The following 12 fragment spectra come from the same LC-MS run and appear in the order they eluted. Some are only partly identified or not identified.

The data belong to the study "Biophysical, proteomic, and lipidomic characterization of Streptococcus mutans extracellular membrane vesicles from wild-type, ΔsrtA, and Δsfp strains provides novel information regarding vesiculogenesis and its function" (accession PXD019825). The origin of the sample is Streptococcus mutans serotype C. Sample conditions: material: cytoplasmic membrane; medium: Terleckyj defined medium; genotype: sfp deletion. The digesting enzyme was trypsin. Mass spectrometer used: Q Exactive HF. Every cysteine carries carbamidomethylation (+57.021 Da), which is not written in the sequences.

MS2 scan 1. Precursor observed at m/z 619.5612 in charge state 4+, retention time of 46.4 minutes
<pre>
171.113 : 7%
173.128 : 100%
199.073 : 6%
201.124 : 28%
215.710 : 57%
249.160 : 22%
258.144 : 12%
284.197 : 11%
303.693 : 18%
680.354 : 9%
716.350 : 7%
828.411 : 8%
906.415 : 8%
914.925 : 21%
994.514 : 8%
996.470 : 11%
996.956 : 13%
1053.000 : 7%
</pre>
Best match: TVGILYSSSEDNSKSQVEEFKK
How sure: very likely
Molecular formula: C107H171N27O40
Bond coverage: 7 of 21
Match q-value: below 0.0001
Order not shown by the fragments: T1-V2, S7-K14, S15-V17, E18-K22
Peak labels: 680.354 (y5), 994.514 (y8), 914.925 (y16++), 996.470 (y17++), 1053.000 (y18++), 201.124 (b2), 258.144 (b3), 906.415 (y16-NH3++), 173.128 (a2), 171.113 (internal-GI), 284.197 (internal-GIL)

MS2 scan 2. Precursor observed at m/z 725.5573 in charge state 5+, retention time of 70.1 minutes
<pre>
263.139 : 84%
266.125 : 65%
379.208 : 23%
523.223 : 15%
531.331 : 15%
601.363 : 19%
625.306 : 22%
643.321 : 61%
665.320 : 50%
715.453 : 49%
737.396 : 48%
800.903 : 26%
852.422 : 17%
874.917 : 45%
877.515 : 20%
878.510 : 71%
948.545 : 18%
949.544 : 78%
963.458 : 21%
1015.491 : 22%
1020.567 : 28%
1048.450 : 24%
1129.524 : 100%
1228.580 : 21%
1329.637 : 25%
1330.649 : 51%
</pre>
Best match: AGHLTYIGNAEVGHDVNFGAGTITVNYDGQNKYK
How sure: very likely
Molecular formula: C160H239N45O52
Bond coverage: 11 of 33
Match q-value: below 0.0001
Order not shown by the fragments: A1-H3, T5-Y6, I7-N17, F18-A20, G21-I23, G29-K34
Peak labels: 737.396 (y6), 852.422 (y7), 1015.491 (y8), 1129.524 (y9), 1228.580 (y10), 1329.637 (y11), 665.320 (y11++), 800.903 (y14++), 266.125 (b3), 379.208 (b4), 643.321 (b6), 874.917 (b17++), 625.306 (b6-H2O)

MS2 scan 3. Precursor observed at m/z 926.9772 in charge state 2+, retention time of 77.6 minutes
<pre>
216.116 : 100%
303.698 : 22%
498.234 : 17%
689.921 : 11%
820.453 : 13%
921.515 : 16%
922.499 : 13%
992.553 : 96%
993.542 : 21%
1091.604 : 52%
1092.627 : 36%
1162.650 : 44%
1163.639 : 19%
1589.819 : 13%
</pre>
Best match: YTPSNQAVATFTLAVNR
How sure: very likely
Molecular formula: C82H129N23O26
Bond coverage: 5 of 16
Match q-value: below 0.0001
Order not shown by the fragments: Y1-Q6, F11-R17
Peak labels: 820.453 (y7), 921.515 (y8), 992.553 (y9), 1091.604 (y10), 1162.650 (y11)

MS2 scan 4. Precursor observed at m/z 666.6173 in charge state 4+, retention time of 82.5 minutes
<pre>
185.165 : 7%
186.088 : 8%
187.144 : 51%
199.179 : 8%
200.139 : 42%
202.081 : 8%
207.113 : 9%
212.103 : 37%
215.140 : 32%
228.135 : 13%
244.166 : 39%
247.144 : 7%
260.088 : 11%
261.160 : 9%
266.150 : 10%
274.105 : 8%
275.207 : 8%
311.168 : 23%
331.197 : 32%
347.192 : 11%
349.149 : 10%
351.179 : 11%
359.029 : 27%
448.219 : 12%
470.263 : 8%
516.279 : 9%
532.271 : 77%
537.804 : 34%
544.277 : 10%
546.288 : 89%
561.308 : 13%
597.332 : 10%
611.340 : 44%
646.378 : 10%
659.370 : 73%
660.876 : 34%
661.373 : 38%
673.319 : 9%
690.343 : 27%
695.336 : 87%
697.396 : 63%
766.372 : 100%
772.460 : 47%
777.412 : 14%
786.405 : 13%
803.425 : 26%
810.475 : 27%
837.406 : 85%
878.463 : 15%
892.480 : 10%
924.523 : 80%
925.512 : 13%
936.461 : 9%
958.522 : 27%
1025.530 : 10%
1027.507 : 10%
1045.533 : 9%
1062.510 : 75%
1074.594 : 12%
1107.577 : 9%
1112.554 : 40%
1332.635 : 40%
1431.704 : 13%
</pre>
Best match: VNHLKNPSALFVIANSGELLSQSPK
How sure: very likely
Molecular formula: C119H195N33O36
Bond coverage: 11 of 24
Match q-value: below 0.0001
Order not shown by the fragments: V1-H3, L4-L10, I13-N15, G17-E18, S21-Q22, P24-K25
Peak labels: 244.166 (y2), 331.197 (y3), 546.288 (y5), 659.370 (y6), 772.460 (y7), 958.522 (y9), 1045.533 (y10), 351.179 (b3), 1074.594 (b10), 537.804 (b10++), 611.340 (b11++), 660.876 (b12++), 274.105 (internal-SGE), 516.279 (internal-PSALF), 661.373 (b12++ isotope)

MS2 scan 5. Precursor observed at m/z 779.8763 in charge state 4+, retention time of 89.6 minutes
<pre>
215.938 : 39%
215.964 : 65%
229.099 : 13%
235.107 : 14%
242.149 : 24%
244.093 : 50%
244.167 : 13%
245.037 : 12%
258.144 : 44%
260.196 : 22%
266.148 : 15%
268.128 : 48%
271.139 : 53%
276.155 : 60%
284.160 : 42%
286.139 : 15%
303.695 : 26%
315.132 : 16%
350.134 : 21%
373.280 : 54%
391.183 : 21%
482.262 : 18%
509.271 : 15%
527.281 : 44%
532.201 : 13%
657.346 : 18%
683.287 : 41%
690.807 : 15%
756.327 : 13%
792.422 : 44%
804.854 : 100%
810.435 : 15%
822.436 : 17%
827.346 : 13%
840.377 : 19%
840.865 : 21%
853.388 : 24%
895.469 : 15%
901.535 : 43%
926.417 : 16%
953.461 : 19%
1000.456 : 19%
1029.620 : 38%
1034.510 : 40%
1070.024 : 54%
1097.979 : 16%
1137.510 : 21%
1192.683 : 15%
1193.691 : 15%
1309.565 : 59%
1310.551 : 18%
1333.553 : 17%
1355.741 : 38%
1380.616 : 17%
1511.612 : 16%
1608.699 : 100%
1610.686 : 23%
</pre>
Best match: VAAPSTPVSITGLNEAPMAGDHFAVYEDEK
How sure: very likely
Molecular formula: C137H210N34O47S
Bond coverage: 14 of 29
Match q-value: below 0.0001
Order not shown by the fragments: V1-A3, P4-T6, P7-S9, I10-E15, G20-D21, A24-V25, Y26-E27, E29-K30
Peak labels: 276.155 (y2), 391.183 (y3), 683.287 (y5), 853.388 (y7), 1000.456 (y8), 1137.510 (y9), 1309.565 (y11), 1380.616 (y12), 690.807 (y12++), 756.327 (y13++), 1608.699 (y14), 804.854 (y14++), 840.377 (y15++), 242.149 (b3), 527.281 (b6), 810.435 (b9), 258.144 (y2-H2O), 509.271 (b6-H2O), 792.422 (b9-H2O), 229.099 (internal-PM), 244.093 (internal-NE), 266.148 (internal-PVS-H2O), 268.128 (internal-PST-H2O), 284.160 (internal-PVS), 286.139 (internal-PST), 315.132 (internal-NEA), 482.262 (internal-PSTPV)

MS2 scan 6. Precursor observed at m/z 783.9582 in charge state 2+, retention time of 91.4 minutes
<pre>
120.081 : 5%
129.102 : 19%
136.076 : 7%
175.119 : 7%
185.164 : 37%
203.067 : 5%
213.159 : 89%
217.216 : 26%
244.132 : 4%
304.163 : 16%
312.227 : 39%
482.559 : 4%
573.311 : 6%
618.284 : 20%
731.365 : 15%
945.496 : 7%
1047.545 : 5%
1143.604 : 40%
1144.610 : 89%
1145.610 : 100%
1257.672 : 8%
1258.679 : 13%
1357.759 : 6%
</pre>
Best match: VLVIPTDEELVIAR
How sure: toss-up
Peak labels: 175.119 (y1), 213.159 (b2), 312.227 (b3), 185.164 (a2)

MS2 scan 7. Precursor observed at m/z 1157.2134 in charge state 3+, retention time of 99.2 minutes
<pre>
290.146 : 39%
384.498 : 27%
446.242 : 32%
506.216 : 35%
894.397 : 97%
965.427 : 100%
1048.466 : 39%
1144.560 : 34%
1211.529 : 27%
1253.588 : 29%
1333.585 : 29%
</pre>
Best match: IKTENPGFDAALNTVQSSQADAVM(ox)AGMSITDDR
How sure: toss-up
Peak labels: 290.146 (y2), 506.216 (y4), 894.397 (y8), 965.427 (y9), 1211.529 (y11), 1144.560 (b11), 1048.466 (y10-CH4SO)

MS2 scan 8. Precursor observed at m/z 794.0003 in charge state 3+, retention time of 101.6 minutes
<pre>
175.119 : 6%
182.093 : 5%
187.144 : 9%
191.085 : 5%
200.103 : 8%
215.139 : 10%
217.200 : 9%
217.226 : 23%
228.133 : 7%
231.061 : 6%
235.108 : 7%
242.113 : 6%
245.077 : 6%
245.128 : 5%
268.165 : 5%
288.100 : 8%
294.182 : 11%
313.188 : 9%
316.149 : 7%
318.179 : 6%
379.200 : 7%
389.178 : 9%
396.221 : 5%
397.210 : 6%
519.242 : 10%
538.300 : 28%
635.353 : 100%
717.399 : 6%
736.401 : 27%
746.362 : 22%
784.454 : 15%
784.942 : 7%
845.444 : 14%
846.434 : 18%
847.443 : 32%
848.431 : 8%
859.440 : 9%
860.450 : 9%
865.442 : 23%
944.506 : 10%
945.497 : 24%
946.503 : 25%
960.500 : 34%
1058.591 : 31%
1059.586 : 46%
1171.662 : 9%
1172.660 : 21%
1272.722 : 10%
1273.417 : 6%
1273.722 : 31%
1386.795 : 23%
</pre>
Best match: MSSFSADSDDDDELETPPFFK
How sure: very likely
Molecular formula: C103H146N22O41S
Bond coverage: 6 of 20
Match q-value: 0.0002
Order not shown by the fragments: M1-D12, E13-L14, P18-F19, F20-K21
Peak labels: 294.182 (y2), 538.300 (y4), 635.353 (y5), 318.179 (y5++), 736.401 (y6), 865.442 (y7), 1273.417 (b12), 288.100 (b3-H2O), 191.085 (a2)
Another precursor seems to contribute: VDTVNASELPGSFVTINLDQEK, 3+, precursor 792.73. Ions: 316.149 (b3), 519.242 (y4), 746.362 (y6), 960.500 (y8)

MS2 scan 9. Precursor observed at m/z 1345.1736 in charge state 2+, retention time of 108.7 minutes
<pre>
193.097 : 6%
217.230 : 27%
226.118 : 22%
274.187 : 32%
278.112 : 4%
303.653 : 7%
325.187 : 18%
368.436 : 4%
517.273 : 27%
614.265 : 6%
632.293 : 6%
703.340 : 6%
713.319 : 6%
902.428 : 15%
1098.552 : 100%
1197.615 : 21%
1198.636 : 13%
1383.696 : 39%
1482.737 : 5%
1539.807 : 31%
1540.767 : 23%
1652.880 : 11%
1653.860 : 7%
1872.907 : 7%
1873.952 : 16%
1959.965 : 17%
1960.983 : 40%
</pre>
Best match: GYANPQVSGYLGVWVPVGAAADQDVR
How sure: very likely
Molecular formula: C121H181N33O37
Bond coverage: 11 of 25
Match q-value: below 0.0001
Order not shown by the fragments: G1-V7, S8-Y10, G12-V13, P16-V17, G18-A20, Q23-D24, V25-R26
Peak labels: 274.187 (y2), 517.273 (y4), 632.293 (y5), 703.340 (y6), 902.428 (y9), 1098.552 (y11), 1197.615 (y12), 1383.696 (y13), 1539.807 (y15), 1652.880 (y16), 1959.965 (y19), 614.265 (b6-NH3), 713.319 (b7-NH3), 193.097 (a2), 226.118 (internal-PQ), 325.187 (internal-PQV)

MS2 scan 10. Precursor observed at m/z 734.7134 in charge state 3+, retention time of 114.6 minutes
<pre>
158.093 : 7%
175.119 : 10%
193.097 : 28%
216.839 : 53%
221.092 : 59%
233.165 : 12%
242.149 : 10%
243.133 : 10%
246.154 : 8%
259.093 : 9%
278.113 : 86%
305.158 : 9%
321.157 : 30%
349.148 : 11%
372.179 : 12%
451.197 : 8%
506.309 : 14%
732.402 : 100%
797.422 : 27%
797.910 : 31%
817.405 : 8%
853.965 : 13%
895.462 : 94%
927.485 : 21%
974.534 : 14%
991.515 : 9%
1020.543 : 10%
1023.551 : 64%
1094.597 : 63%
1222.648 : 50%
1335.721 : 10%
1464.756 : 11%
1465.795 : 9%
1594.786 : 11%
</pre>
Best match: YGGAFLEELQAKYPELFAR
How sure: near certain
Molecular formula: C104H152N24O29
Bond coverage: 15 of 18
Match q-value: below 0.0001
Order not shown by the fragments: Y1-G2, P14-E15, L16-F17
Peak labels: 175.119 (y1), 246.154 (y2), 506.309 (y4), 732.402 (y6), 895.462 (y7), 1023.551 (y8), 1094.597 (y9), 1222.648 (y10), 1335.721 (y11), 1464.756 (y12), 797.422 (y13++), 853.965 (y14++), 927.485 (y15++), 991.515 (y17++), 221.092 (b2), 278.113 (b3), 349.148 (b4), 158.093 (y1-NH3), 193.097 (a2), 242.149 (internal-LQ), 243.133 (internal-LE), 259.093 (internal-EE)

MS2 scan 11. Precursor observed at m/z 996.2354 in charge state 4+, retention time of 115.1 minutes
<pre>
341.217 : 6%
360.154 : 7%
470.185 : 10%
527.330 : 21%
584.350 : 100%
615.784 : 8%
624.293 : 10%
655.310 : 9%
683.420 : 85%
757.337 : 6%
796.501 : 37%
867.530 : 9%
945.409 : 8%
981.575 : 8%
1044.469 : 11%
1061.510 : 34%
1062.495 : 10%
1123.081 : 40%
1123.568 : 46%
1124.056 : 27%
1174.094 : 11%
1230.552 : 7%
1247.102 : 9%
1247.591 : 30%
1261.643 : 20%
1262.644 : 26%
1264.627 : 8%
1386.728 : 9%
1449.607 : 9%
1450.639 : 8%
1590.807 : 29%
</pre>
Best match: QSGGKGQFGDVWIEFTPNEEGKGFEFENAIVGGVVPR
How sure: very likely
Molecular formula: C180H265N47O56
Bond coverage: 12 of 36
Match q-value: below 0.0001
Order not shown by the fragments: Q1-V11, I13-E14, F15-T16, P17-K22, G23-F24, E25-E27, G33-R37
Peak labels: 527.330 (y5), 584.350 (y6), 683.420 (y7), 796.501 (y8), 867.530 (y9), 981.575 (y10), 1386.728 (y13), 1590.807 (y15), 1123.081 (y21++), 1247.102 (y23++), 1061.510 (b11), 1247.591 (b12), 624.293 (b12++), 945.409 (b10-NH3), 1044.469 (b11-NH3), 1230.552 (b12-NH3), 615.784 (b12-NH3++), 341.217 (internal-AIVG), 470.185 (internal-PNEE)

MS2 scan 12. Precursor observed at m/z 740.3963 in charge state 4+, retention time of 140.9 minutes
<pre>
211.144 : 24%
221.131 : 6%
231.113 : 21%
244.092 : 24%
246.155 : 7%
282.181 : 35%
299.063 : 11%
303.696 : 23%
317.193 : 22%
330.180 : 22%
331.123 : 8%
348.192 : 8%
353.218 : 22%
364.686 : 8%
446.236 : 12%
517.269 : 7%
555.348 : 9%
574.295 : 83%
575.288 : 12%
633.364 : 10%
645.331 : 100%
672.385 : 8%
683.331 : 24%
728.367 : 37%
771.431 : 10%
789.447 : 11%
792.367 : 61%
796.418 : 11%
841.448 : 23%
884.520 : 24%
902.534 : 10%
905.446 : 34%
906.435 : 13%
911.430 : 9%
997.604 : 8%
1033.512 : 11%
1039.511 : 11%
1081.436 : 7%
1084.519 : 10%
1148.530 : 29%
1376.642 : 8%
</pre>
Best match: FTVLTAVGLLPIAASGADLDQLM(ox)AGAEAAR
How sure: near certain
Molecular formula: C130H216N34O42S
Bond coverage: 15 of 29
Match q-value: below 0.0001
Order not shown by the fragments: F1-V3, L4-A6, V7-G8, L10-A17, D18-L19, A29-R30
Peak labels: 246.155 (y2), 317.193 (y3), 446.236 (y4), 517.269 (y5), 574.295 (y6), 645.331 (y7), 792.367 (y8), 905.446 (y9), 1033.512 (y10), 1148.530 (y11), 1376.642 (y13), 348.192 (b3), 633.364 (b6), 789.447 (b8), 902.534 (b9), 728.367 (y8-CH4SO), 841.448 (y9-CH4SO), 231.113 (b2-H2O), 330.180 (b3-H2O), 771.431 (b8-H2O), 884.520 (b9-H2O), 997.604 (b10-H2O), 221.131 (a2), 211.144 (internal-LP), 244.092 (internal-DQ), 282.181 (internal-PIA), 331.123 (internal-SGAD), 353.218 (internal-PIAA)